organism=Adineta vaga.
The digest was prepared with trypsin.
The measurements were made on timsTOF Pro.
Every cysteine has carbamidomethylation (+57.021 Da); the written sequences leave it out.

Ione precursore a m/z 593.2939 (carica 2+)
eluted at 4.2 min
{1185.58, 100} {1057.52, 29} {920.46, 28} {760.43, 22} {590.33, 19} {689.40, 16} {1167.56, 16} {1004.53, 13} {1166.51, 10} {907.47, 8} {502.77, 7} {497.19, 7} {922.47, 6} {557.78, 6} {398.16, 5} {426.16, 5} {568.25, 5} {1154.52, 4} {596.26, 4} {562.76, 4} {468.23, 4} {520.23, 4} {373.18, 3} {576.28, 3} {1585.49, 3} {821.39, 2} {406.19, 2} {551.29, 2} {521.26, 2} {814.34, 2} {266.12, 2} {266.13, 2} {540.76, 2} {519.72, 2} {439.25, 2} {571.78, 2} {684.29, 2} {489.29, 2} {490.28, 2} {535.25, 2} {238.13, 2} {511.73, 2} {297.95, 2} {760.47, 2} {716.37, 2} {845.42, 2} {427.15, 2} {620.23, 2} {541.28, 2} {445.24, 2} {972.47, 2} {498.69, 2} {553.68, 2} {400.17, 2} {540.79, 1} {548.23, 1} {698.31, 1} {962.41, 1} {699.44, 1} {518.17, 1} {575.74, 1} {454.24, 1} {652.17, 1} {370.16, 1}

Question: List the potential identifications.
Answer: AGHCAVTVNTR - confident

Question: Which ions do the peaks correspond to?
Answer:
ion	m/z
y4+	489.29
y5+	590.33
y6+	689.40
y7+	760.43
y8+	920.46
y9+	1057.52
y10++	557.78
b3+	266.12
b4+	426.16
b5+	497.19
b6+	596.26
y3-NH3+	373.18
a3+	238.13
a4+	398.16
prec+	1185.58

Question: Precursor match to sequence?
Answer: Referenced to the computed m/z of 593.2933, the error is +1.0 ppm.